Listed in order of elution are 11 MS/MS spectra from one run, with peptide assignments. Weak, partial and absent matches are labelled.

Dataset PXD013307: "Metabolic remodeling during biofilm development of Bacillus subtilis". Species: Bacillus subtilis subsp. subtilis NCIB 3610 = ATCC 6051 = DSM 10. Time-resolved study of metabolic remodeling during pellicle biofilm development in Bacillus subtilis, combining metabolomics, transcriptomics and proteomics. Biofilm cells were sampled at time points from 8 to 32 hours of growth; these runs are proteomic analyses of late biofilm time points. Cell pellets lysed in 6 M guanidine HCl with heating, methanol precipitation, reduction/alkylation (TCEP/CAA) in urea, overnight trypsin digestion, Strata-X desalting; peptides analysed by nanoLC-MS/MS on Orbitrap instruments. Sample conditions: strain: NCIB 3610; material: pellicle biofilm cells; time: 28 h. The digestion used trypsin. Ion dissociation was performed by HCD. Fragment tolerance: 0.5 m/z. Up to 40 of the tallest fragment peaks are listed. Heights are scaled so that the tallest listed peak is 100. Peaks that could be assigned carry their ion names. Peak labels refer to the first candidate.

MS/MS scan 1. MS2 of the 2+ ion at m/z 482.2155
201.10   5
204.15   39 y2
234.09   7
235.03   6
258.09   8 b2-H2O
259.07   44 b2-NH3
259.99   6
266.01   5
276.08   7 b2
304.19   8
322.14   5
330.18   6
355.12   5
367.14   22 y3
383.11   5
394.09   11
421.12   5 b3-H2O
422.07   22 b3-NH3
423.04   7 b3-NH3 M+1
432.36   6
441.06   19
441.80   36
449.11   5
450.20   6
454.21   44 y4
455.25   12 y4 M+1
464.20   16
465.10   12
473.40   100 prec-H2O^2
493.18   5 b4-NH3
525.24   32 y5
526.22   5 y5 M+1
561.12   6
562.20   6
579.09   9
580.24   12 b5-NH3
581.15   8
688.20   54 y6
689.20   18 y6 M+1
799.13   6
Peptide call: QM(ox)YASYGK
Confidence: 95%
Modifications: oxidation on M2
Mass error: -0.3 ppm
Share of listed intensity explained: 68%

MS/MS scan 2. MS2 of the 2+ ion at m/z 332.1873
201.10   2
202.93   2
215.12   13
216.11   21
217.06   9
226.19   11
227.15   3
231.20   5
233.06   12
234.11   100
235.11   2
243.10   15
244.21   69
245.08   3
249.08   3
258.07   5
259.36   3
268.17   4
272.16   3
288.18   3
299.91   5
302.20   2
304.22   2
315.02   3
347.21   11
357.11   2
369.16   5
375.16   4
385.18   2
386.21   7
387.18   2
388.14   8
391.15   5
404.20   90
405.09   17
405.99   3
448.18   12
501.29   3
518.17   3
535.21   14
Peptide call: no reliable match

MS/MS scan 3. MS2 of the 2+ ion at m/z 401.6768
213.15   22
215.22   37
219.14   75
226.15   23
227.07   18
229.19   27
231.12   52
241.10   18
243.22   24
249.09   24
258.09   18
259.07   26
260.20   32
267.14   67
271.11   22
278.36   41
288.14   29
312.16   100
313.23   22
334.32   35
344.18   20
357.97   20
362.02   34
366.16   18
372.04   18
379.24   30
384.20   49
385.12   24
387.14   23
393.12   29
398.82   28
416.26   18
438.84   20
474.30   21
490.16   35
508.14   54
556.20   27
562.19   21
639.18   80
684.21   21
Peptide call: not identified

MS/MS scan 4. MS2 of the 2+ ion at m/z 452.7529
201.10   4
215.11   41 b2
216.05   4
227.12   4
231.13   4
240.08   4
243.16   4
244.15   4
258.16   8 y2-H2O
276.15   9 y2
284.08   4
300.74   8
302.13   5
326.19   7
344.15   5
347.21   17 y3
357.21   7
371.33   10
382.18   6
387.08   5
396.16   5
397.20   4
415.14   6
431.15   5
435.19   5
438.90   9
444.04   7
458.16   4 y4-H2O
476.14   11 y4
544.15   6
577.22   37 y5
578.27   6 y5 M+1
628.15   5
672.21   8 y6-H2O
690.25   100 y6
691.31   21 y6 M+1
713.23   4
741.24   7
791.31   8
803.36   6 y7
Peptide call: TLLTEAEK
Confidence: 98%
Modifications: none
Mass error: -0.1 ppm
Share of listed intensity explained: 63%

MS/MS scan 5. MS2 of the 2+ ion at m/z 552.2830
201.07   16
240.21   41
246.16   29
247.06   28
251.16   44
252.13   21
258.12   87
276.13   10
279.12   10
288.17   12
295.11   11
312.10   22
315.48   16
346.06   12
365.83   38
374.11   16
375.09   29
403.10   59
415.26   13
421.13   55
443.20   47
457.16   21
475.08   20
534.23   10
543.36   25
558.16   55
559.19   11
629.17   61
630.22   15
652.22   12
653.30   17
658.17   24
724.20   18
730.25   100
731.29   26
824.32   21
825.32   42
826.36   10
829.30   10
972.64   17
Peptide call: unknown

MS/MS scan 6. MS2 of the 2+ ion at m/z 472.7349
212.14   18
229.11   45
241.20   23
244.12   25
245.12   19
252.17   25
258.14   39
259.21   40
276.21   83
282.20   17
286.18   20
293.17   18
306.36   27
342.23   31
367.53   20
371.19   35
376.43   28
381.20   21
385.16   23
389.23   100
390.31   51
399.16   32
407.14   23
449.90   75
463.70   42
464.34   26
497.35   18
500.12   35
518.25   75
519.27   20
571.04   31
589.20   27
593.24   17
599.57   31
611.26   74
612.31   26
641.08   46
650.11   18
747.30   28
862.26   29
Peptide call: not identified

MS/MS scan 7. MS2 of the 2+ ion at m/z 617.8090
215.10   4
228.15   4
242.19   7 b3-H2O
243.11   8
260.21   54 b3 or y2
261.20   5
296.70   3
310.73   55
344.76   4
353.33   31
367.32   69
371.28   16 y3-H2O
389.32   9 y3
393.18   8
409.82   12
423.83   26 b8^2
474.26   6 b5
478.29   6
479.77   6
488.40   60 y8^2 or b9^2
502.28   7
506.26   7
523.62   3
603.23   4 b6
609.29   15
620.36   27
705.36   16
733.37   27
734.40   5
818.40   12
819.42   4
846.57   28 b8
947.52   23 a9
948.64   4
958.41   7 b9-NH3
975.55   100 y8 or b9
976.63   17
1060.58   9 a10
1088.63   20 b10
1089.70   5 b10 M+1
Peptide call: MGADVERSELK
Confidence: 55%
Runners-up: none of these (45%)

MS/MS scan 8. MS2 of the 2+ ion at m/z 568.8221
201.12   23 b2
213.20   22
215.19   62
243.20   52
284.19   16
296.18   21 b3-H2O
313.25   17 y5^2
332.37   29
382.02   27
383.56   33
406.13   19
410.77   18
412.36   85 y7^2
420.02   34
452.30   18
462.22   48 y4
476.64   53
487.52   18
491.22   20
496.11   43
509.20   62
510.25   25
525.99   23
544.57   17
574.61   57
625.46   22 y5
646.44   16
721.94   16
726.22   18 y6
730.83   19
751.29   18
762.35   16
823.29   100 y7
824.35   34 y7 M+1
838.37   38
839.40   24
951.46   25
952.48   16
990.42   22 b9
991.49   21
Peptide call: ISLPTYPFAK
Confidence: 85%
Runners-up: ISIPTYPFAK (5%)
These differ only by I and L, which have the same mass.
Modifications: none
Mass error: +1.7 ppm
Share of listed intensity explained: 31%

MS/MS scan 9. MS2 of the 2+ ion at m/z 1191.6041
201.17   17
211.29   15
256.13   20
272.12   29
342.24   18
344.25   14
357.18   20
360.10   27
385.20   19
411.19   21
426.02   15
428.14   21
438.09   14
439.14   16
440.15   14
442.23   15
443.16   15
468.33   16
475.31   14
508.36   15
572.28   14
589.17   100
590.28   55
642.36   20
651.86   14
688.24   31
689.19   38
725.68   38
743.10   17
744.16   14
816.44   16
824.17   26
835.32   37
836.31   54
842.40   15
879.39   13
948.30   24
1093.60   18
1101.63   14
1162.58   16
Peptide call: no confident match

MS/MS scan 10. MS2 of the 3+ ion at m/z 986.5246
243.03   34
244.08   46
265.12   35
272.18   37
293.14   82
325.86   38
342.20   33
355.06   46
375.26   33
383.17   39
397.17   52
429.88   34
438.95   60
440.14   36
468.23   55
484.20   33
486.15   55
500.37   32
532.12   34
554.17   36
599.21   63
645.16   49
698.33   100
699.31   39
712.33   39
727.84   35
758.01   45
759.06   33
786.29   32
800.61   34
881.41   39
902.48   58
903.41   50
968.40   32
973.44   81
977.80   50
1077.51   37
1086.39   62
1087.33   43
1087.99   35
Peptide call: none found

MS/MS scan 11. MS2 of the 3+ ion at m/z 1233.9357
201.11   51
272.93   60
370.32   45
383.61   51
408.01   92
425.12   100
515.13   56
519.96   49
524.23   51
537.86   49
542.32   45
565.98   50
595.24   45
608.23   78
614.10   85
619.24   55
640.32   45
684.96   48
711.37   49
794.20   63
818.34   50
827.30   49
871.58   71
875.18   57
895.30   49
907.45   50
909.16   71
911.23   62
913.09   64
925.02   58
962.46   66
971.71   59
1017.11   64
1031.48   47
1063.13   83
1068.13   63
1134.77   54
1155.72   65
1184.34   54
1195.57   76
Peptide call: unknown